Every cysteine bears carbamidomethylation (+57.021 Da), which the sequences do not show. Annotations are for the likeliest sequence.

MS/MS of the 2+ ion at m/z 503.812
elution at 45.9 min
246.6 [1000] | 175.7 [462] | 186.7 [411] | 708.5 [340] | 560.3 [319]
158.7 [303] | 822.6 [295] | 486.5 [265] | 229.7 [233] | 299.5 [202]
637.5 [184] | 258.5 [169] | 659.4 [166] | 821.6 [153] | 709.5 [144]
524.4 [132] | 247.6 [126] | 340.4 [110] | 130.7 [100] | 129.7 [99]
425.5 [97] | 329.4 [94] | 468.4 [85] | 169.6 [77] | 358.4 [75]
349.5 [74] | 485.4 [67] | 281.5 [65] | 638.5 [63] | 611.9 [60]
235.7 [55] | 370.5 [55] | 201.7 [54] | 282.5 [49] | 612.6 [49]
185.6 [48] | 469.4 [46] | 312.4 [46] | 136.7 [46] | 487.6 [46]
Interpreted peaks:
m/z 312.4: y2 +HR
m/z 425.5: y3 +L
m/z 524.4: y4 +V
m/z 637.5: y5 +L
m/z 708.5: y6 +A
m/z 821.6: y7 +L
m/z 370.5: b4
m/z 638.5: y5 13C
m/z 709.5: y6 13C
Sequence: NALALVLHR (99%)
Modifications: none; Formula: C45H79N15O11; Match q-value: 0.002; Source protein: Uncharacterized protein (Tb08.5H5.720, Q57UI2); Position in protein: 2490-2498; Stretches of unproven order: N1-A2, H8-R9

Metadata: Species: Trypanosoma brucei. Sample details: strain: procyclic form 29-13; material: mitochondrial extract; extract: streptavidin pulldown of biotinylated proteins; genotype: RESC6-TurboID, RESC14 RNAi. Digestion: trypsin. Acquisition: HCD on Orbitrap Fusion Lumos. The fragment scans are low resolution (about ±0.5 m/z).